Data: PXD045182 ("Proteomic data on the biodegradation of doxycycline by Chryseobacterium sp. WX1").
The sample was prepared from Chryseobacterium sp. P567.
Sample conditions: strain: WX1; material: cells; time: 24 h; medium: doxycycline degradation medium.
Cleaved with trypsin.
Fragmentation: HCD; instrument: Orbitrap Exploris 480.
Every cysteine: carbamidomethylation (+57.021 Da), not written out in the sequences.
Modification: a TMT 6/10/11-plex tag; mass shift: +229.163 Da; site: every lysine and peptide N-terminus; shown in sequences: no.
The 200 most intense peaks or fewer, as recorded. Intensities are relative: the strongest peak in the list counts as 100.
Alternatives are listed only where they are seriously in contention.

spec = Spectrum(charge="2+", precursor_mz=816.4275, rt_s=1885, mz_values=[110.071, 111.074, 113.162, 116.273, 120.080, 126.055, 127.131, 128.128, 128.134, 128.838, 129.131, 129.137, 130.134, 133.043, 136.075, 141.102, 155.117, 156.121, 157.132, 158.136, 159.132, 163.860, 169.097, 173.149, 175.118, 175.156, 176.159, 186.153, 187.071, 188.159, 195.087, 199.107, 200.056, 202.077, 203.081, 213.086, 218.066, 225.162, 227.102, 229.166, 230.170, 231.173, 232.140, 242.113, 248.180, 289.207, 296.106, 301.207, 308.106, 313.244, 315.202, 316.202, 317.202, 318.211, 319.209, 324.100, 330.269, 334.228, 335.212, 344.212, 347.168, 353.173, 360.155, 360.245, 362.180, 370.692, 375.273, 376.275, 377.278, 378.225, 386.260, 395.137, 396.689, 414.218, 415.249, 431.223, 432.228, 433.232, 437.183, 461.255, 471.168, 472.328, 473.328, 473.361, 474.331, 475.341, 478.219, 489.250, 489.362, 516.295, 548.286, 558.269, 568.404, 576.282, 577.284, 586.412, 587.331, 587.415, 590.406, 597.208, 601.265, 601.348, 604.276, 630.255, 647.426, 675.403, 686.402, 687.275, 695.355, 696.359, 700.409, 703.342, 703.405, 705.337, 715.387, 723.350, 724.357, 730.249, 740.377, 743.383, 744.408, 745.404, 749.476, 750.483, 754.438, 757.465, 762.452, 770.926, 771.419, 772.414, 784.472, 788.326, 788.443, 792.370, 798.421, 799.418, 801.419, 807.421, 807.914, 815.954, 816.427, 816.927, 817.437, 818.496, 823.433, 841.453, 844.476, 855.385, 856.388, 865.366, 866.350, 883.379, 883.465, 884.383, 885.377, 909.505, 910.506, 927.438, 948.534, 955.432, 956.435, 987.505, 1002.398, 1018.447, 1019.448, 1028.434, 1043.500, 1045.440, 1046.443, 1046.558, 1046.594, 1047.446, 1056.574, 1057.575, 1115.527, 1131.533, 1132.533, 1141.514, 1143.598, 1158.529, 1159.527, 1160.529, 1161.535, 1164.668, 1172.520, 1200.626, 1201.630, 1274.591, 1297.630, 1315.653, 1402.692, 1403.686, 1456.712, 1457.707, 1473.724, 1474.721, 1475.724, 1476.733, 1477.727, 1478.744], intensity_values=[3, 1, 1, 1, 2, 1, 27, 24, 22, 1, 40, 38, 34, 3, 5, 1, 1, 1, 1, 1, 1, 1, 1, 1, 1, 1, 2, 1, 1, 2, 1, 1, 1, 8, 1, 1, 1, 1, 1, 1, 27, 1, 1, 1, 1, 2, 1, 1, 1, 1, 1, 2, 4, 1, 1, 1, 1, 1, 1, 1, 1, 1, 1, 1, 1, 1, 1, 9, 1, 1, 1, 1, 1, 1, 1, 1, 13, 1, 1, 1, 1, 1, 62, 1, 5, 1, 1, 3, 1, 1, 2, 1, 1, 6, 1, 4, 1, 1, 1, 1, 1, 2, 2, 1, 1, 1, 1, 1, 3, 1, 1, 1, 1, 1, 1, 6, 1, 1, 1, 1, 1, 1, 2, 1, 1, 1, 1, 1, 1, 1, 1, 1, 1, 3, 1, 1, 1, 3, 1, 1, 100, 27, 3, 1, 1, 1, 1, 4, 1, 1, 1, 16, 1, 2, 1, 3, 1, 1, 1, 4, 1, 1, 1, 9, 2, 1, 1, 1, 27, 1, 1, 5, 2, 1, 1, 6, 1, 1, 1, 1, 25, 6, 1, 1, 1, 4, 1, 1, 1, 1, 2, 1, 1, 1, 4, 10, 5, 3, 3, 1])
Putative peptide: SDGSFCYIPK
Probability correct: 99%
Chemical formula: C68[13C]8H116N14[15N]2O21S
Error: -1.6 ppm
Cleavages seen: 9 of 9
Termini: one end was not made by the enzyme
Order not fixed by the main ion series: none
Fragment matches: 120.080 -> imm(F), 127.131 -> reporter ion, 128.128 -> reporter ion, 128.134 -> reporter ion, 129.131 -> reporter ion, 129.137 -> reporter ion, 130.134 -> reporter ion, 133.043 -> imm(C(cam)), 136.075 -> imm(Y), 230.170 -> whole tag, 231.173 -> whole tag M+1, 289.207 -> a1, 296.106 -> int CY-CO, 308.106 -> int FC, 317.202 -> b1, 324.100 -> int CY, 376.275 -> y1, 377.278 -> y1 M+1, 395.137 -> int SFC, 414.218 -> b2-H2O, 432.228 -> b2, 433.232 -> b2 M+1, 437.183 -> int CYI, 461.255 -> a3, 471.168 -> int FCY, 473.328 -> y2, 474.331 -> y2 M+1, 489.250 -> b3, 548.286 -> a4, 558.269 -> b4-H2O, 568.404 -> y3-H2O, 576.282 -> b4, 577.284 -> b4 M+1, 586.412 -> y3, 587.415 -> y3 M+1, 695.355 -> a5, 696.359 -> a5 M+1, 705.337 -> b5-H2O, 723.350 -> b5, 724.357 -> b5 M+1, 749.476 -> y4, 750.483 -> y4 M+1, 807.421 -> p-H2O^2+, 816.427 -> p^2+, 816.927 -> p^2+ M+1, 855.385 -> a6, 856.388 -> a6 M+1, 865.366 -> b6-H2O, 883.379 -> b6, 884.383 -> b6 M+1, 909.505 -> y5, 910.506 -> y5 M+1, 1018.447 -> a7, 1019.448 -> a7 M+1, 1028.434 -> b7-H2O, 1046.443 -> b7, 1047.446 -> b7 M+1, 1056.574 -> y6, 1057.575 -> y6 M+1, 1131.533 -> a8, 1132.533 -> a8 M+1, 1141.514 -> b8-H2O, 1143.598 -> y7, 1159.527 -> b8, 1160.529 -> b8 M+1, 1161.535 -> b8 M+2, 1200.626 -> y8, 1201.630 -> y8 M+1, 1315.653 -> y9